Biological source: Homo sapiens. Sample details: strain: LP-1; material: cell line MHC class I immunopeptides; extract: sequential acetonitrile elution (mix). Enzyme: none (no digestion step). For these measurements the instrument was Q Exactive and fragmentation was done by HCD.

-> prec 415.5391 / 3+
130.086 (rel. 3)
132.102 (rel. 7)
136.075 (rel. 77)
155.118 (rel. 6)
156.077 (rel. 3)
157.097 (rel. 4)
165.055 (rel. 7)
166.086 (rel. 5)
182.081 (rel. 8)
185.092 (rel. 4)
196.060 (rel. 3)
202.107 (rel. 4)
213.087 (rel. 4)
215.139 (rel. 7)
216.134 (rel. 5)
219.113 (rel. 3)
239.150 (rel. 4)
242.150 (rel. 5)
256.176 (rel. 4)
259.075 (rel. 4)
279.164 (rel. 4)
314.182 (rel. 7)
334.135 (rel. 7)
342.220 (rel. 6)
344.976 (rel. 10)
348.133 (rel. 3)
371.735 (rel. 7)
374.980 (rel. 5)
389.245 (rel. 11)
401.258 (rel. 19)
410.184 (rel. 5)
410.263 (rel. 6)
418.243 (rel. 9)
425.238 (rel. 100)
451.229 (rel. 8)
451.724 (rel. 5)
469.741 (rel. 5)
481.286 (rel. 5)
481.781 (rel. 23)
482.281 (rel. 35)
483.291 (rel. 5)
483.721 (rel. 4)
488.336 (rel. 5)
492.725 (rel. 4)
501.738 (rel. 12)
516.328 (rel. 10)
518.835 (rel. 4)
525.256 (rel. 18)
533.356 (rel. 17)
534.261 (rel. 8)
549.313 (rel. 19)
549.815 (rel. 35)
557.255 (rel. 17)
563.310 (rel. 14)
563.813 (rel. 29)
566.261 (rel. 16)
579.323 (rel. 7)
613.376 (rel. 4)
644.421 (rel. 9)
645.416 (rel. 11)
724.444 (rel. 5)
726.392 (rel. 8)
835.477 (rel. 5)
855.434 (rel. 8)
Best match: LEM[Oxidation]EFKERF, 90%
Modified residues: oxidation on M3; Formula: C56H85N13O17S; Precursor error: +3.8 ppm; Explained intensity: 14%; Cleavages seen: 7 of 8; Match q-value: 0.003; Organism: Homo sapiens
Peak identities:
m/z 166.086: y1
m/z 451.229: y3
m/z 579.323: y4
m/z 726.392: y5
m/z 855.434: y6
m/z 501.738: y7++
m/z 566.261: y8++
m/z 469.741: y7-CH4SO++
m/z 534.261: y8-CH4SO++
m/z 557.255: y8-H2O++
m/z 215.139: a2